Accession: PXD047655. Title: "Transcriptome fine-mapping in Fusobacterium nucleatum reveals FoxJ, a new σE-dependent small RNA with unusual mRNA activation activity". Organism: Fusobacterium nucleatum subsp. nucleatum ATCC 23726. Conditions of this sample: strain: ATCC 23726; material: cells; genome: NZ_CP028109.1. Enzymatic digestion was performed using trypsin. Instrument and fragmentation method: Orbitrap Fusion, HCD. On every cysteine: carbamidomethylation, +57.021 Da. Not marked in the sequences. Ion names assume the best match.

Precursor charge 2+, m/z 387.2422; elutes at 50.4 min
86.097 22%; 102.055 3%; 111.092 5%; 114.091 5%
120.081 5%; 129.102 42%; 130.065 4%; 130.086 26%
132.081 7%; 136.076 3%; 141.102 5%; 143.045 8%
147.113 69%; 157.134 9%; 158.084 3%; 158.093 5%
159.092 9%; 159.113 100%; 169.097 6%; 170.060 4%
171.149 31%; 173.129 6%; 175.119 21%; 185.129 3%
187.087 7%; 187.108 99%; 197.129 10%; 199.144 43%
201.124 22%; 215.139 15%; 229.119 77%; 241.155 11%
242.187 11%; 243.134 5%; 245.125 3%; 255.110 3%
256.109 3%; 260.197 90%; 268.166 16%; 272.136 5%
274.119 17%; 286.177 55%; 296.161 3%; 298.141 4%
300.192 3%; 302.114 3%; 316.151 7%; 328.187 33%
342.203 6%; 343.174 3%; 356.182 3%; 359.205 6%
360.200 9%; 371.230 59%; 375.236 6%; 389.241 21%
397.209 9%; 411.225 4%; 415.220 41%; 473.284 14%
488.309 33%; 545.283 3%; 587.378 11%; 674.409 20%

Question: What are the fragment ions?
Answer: Imm-L/I = 86.10; Imm-E = 102.06; y(1)-H2O = 129.10; y(1)-NH3 = 130.09; y(1) = 147.11; a(2) = 159.11; b(2)-H2O = 169.10; int VV-CO = 171.15; b(2) = 187.11; int VV = 199.14; int VE-CO = 201.12; int EI-CO = 215.14; int VE = 229.12; y(2)-H2O = 242.19; int EI = 243.13; y(2) = 260.20; b(3)-H2O = 268.17; b(3) = 286.18; int VVE = 328.19; int VEI = 342.20; y(3)-H2O = 371.23; y(3) = 389.24; int SVVE = 415.22; y(4) = 488.31; y(5) = 587.38; y(6) = 674.41

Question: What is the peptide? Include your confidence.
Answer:
1. VSVVEIK (prob. 99%)